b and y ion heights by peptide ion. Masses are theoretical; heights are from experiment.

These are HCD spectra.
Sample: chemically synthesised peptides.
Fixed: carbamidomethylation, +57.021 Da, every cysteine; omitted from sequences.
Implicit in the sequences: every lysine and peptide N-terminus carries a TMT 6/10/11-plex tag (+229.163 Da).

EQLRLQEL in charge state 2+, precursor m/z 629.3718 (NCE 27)
132.102	5	y1
261.145	8	y2
359.213	24	b1
378.732	23	b4^2+
389.203	5	y3
435.274	12	b5^2+
487.271	11	b2
499.303	27	b6^2+
502.287	3	y4
563.825	100	b7^2+
600.355	16	b3
658.388	3	y5
756.457	3	b4
771.472	6	y6
899.531	12	y7

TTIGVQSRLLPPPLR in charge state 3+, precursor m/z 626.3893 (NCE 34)
175.119	83	y1
288.203	2	y2
290.184	12	y5^2+
331.218	9	b1
385.256	6	y3
432.266	8	b2
481.319	2	y8^2+
482.309	17	y4
524.835	3	y9^2+
536.819	33	b8^2+
545.350	9	b3
579.361	82	y5
593.361	44	b9^2+
602.371	27	b4
649.903	100	b10^2+
666.909	8	y12^2+
692.445	19	y6
698.430	19	b11^2+
701.440	26	b5
723.451	6	y13^2+
746.956	18	b12^2+
773.975	18	y14^2+
795.482	14	b13^2+
805.529	21	y7
829.498	13	b6
852.024	30	b14^2+
916.530	5	b7
1298.799	8	b10

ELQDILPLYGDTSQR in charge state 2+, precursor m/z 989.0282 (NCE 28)
175.119	21	y1
303.178	3	y2
359.213	47	b1
390.210	5	y3
472.297	31	b2
491.257	100	y4
600.355	24	b3
606.284	3	y5
663.306	14	y6
715.382	93	b4
826.369	9	y7
828.466	52	b5
939.453	3	y8
941.551	97	b6
1036.506	75	y9
1038.603	2	b7
1149.590	21	y10
1151.687	8	b8
1262.674	28	y11
1314.751	5	b9
1377.701	7	y12
1486.799	12	b11
1505.759	5	y13
1618.844	4	y14

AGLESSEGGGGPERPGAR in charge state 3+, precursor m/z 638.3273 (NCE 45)
175.119	55	y1
200.619	1	y4^2+
246.156	4	y2
278.669	13	y5^2+
301.207	21	b1
303.178	6	y3
343.191	1	y6^2+
358.229	50	b2
391.717	5	y7^2+
400.230	100	y4
420.228	4	y8^2+
448.738	2	y9^2+
471.313	73	b3
477.249	3	y10^2+
505.760	17	y11^2+
556.331	4	y5
570.281	2	y12^2+
600.355	60	b4
613.797	3	y13^2+
657.313	8	y14^2+
687.387	29	b5
721.835	3	y15^2+
774.419	15	b6
778.377	2	y16^2+
806.887	4	y17^2+
869.932	3	b17^2+
896.470	1	y9
903.462	6	b7
953.491	1	y10
960.484	4	b8
1010.513	4	y11
1017.505	3	b9
1074.526	4	b10
1131.548	4	b11
1313.619	1	y14
1555.746	1	y16

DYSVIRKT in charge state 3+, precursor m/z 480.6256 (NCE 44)
120.066	4	y1
317.216	2	y3^2+
345.197	84	b1
373.758	2	y4^2+
423.292	3	y5^2+
466.808	4	y6^2+
477.323	38	y2
482.277	11	b6^2+
508.260	48	b2
548.340	31	y7^2+
595.292	100	b3
694.361	40	b4
807.445	10	b5
963.546	3	b6